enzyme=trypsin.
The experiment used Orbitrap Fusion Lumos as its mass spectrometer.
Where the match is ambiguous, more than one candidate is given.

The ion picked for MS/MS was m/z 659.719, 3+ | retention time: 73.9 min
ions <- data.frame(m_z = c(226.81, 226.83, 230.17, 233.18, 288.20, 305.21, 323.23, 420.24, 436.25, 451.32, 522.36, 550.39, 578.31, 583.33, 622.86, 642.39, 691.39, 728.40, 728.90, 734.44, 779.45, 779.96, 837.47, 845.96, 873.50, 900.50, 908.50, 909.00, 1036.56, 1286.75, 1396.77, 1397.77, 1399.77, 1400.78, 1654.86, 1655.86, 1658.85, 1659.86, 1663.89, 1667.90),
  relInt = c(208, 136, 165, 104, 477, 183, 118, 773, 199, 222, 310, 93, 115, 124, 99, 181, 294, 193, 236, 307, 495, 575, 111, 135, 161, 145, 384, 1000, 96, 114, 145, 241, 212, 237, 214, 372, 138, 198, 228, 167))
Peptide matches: {"(tmtpro)-N(deam)GTLPWLRPDAK(tmtpro)": "near certain"}
PTMs: a TMTpro tag on the N-terminus, deamidation on N1 and a TMTpro tag on K12
Theoretical neutral mass: 1976.1340 Da
Matched intensity: 39%
Bonds covered: 6 of 11
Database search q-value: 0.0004
Residues the ladder does not order: G2-T3, P5-R8, P9-D10
Ions assigned:
305.21: cleaved tag
420.24: b1
451.32: y1
522.36: y2
578.31: b3
691.39: b4
728.40: b10(2+)
728.90: b10(2+) M+1
734.44: y4
779.45: y11(2+)
779.96: y11(2+) M+1
1286.75: y8